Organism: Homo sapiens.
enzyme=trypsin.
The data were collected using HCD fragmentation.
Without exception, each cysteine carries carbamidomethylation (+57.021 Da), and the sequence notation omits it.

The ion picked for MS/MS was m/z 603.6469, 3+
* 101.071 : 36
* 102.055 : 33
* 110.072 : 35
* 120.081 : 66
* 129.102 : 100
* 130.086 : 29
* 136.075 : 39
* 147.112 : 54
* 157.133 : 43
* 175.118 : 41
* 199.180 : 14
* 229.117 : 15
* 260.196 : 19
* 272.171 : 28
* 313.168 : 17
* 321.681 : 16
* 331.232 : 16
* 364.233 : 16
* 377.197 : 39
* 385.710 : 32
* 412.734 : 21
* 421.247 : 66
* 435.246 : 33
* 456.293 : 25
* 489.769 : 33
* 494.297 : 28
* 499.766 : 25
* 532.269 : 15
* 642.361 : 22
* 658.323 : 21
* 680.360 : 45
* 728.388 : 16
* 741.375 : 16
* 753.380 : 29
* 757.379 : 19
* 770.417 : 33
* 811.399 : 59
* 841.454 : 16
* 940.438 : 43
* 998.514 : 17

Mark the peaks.
147.112 [y1], 260.196 [y2], 331.232 [y3], 494.297 [y4], 680.360 [y6], 811.399 [y7], 940.438 [y8], 642.361 [b5], 321.681 [b5 2+], 770.417 [b6], 385.710 [b6 2+], 435.246 [b7 2+], 998.514 [b8], 499.766 [b8 2+], 658.323 [b11 2+], 129.102 [y1-H2O], 130.086 [y1-NH3], 313.168 [b5-NH3 2+], 753.380 [b6-NH3], 377.197 [b6-NH3 2+], 229.117 [VE internal], 101.071 [imm. Q], 102.055 [imm. E], 136.075 [imm. Y]

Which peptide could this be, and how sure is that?
KLREDQVEMADYALK
Match probability: 0.99
Runners-up: -

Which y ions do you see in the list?
y1, y2, y3, y4, y6, y7 and y8.

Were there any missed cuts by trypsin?
Number missed: 2, directly after K1 and R3.

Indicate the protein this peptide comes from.
SUN domain-containing protein 3 (SUN3, Q8TAQ9), residues 176 to 190.